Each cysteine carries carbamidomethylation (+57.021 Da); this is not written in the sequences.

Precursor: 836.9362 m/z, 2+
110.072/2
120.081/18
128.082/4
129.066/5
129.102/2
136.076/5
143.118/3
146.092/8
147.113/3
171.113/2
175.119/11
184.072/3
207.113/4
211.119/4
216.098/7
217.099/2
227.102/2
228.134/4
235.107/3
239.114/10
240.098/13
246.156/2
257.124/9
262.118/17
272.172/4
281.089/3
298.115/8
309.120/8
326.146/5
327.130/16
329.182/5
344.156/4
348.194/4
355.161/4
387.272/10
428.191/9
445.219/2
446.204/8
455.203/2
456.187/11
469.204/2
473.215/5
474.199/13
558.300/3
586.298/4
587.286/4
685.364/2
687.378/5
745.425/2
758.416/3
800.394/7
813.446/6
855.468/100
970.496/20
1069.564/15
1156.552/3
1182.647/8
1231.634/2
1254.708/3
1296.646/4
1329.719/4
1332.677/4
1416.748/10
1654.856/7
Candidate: QQSFLVDPAGQDLVR, 0.99
Modifications: none; Molecular formula: C73H117N21O24; Theoretical neutral mass: 1671.8580 Da; Precursor error: -0.1 ppm; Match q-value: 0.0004; From protein: Nuclear RNA export factor 1 (LOC118267405, A0A2H1V3Z6); Protein's organism: Spodoptera frugiperda; Neutral mass: 1671.858 Da; Residues the ladder does not order: G10-D12, L13-V14
Fragment ions:
imm F: 120.081
internal-AG: 129.066
y1: 175.119
internal-SF-CO: 207.113
internal-QS: 216.098
internal-SF-H2O: 217.099
internal-SF: 235.107
b2-H2O: 239.114
b2-NH3: 240.098
b2: 257.124
b3-H2O: 326.146
b3-NH3: 327.130
b3: 344.156
internal-SFL: 348.194
y3: 387.272
internal-PAGQD: 469.204
b4-H2O: 473.215
b4-NH3: 474.199
b5-H2O: 586.298
b5-NH3: 587.286
b6-H2O: 685.364
y6: 687.378
y7: 758.416
b7-H2O: 800.394
y8: 855.468
y9: 970.496
y10: 1069.564
y11: 1182.647
y12: 1329.719
y13: 1416.748

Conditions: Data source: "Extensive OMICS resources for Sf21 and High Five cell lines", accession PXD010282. Species listed for the study: Spodoptera frugiperda and Trichoplusia ni. Sample conditions: strain: Sf21; material: cells; extract: tryptic peptides, high pH reversed-phase prefractionated; method: MaxQuant Andromeda peak list, HCD FTMS. Digestion was done with trypsin. Charge deconvolution was applied to those fragments whose charge was readable.